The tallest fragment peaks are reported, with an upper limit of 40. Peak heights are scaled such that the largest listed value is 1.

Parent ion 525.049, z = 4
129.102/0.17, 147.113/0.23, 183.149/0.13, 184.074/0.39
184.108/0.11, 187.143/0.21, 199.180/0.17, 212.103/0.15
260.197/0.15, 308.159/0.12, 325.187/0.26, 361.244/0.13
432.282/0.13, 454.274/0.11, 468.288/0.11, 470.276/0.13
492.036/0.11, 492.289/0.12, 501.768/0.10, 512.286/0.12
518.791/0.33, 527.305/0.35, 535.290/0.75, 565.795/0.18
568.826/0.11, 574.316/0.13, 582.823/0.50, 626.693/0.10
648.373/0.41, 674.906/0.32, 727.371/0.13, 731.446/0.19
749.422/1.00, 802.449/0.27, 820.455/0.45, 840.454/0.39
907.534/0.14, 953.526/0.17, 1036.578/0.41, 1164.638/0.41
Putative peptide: NPILERLAEQIATLCATLK - very high
Modifications: none | Formula: C92H161N25O28S | Matched intensity: 63% | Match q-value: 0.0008 | Protein's organism: Homo sapiens | Order not shown by the fragments: N1-P2, L4-A8
Peak annotations: 129.102 -> y1-H2O+, 147.113 -> y1+, 184.108 -> a2+, 212.103 -> b2+, 260.197 -> y2+, 308.159 -> b3-NH3+, 325.187 -> b3+, 361.244 -> y3+, 432.282 -> y4+, 454.274 -> b8++, 518.791 -> b9++, 535.290 -> y5+, 582.823 -> b10++, 648.373 -> y6+, 749.422 -> y7+, 802.449 -> y8-H2O+, 820.455 -> y8+, 907.534 -> b8+, 1036.578 -> b9+, 1164.638 -> b10+

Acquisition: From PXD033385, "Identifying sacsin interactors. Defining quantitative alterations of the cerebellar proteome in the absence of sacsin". The study's record names Homo sapiens and Mus musculus. Recorded for this sample: strain: C57BL/6; material: cerebellum; genotype: wild type; extract: whole tissue lysate (8 M urea); method: Orbitrap Exploris 480. The peptides come from proteins digested with trypsin. Fragmented using HCD.